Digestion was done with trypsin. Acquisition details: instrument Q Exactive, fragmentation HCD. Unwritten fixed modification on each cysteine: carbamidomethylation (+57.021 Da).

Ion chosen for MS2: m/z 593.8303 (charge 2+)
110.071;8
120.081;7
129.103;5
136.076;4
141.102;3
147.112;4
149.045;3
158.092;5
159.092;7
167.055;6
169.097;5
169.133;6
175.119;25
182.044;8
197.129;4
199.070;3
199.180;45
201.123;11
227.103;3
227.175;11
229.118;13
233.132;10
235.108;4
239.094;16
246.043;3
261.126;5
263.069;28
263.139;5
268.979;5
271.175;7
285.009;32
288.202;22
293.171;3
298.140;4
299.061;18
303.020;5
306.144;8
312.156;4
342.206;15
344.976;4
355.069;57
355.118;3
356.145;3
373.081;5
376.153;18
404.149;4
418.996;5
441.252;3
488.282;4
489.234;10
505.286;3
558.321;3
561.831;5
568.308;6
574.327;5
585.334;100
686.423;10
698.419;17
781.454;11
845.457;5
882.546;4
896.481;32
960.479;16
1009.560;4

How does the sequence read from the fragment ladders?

The precursor appears at m/z 593.8303 with charge 2+; its neutral mass is 1185.646 Da.

Reading from the C-terminal end, the y series starts at water plus a proton (19.018):
y1 175.119: +156.101 = R
y2 288.202: +113.083 = L/I
y4 488.282: +200.080 = a gap (could be A + E, in either order)
y5 585.334: +97.052 = P
y6 698.419: +113.085 = L/I
y7 845.457: +147.038 = M(+15.99)
y8 960.479: +115.022 = D
What remains between the final y ion and the whole peptide (MH+)? 226.17 = possibly L/I + L/I

b series read N-terminus first; origin at a proton (1.007):
b2 227.175: +226.168 = possibly L/I + L/I
b3 342.206: +115.031 = D
b4 489.234: +147.028 = M(+15.99)

Combined: [226.168]DM(ox)LP[200.080]LR. These steps give only the mass of each gap. Each L may be isoleucine.

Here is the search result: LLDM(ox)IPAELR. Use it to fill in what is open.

LL accounts for the 226.168 gap (calc. 226.168).
AE accounts for the 200.080 gap (calc. 200.080).
Its calculated mass is 1185.643 Da, and the precursor gives 1185.646.

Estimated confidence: 0.99
Ion assignments: y1 175.119; y2 288.202; y4 488.282; y5 585.334; y5^2 293.171; y6 698.419; y7 845.457; y8 960.479; b2 227.175; b3 342.206; b4 489.234; y1-NH3 158.092; y2-NH3 271.175; y5-NH3 568.308; y7-CH4SO 781.454; y8-CH4SO 896.481; y9-CH4SO 1009.560; a2 199.180; parent-CH4SO^2 561.831; internal PA-CO 141.102; internal PA 169.097; internal LD-CO 201.123; internal LD 229.118; internal M(ox)I-CO 233.132; internal M(ox)I 261.126; internal DM(ox) 263.069; internal PAE 298.140; internal LDM(ox) 376.153